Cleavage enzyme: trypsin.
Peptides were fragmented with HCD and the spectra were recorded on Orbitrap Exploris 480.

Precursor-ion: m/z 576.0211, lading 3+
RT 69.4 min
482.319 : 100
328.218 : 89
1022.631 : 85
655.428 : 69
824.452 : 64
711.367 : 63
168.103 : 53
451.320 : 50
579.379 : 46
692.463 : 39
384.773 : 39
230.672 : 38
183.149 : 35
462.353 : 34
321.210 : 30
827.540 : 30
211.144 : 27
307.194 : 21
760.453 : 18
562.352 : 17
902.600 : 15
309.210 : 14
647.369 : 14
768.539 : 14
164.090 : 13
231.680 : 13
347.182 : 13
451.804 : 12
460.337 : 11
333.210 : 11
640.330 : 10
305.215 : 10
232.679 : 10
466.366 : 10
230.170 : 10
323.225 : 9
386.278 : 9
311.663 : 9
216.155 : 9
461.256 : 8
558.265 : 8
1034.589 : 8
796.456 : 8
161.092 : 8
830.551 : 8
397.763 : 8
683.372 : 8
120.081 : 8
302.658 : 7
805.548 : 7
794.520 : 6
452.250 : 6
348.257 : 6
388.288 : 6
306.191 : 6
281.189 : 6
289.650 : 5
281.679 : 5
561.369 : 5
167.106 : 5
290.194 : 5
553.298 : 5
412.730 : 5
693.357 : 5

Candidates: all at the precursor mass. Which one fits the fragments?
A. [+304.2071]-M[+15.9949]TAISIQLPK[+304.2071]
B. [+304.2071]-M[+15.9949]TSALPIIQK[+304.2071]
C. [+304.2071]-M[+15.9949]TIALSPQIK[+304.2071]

(B)
Match counts for b and y ions: 6 for A, 13 for B and 5 for C.

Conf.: near certain, 99%
Assigned peaks: y1 +K[+304.2071] = 451.320 | y2 +Q = 579.379 | y2++ = 290.194 | y3 +I = 692.463 | y4 +I = 805.548 | y5 +P = 902.600 | y5++ = 451.804 | b1 +[+304.2071]-M[+15.9949] = 452.250 | b2 +T = 553.298 | b3 +S = 640.330 | b4 +A = 711.367 | b5 +L = 824.452 | b7 +PI = 1034.589 | y2-H2O = 561.369 | y2-NH3 = 562.352 | y2-NH3++ = 281.679 | b4-CH4SO = 647.369 | b4-H2O = 693.357 | b5-CH4SO = 760.453 | a4 = 683.372 | a5 = 796.456 | tag ion = 305.215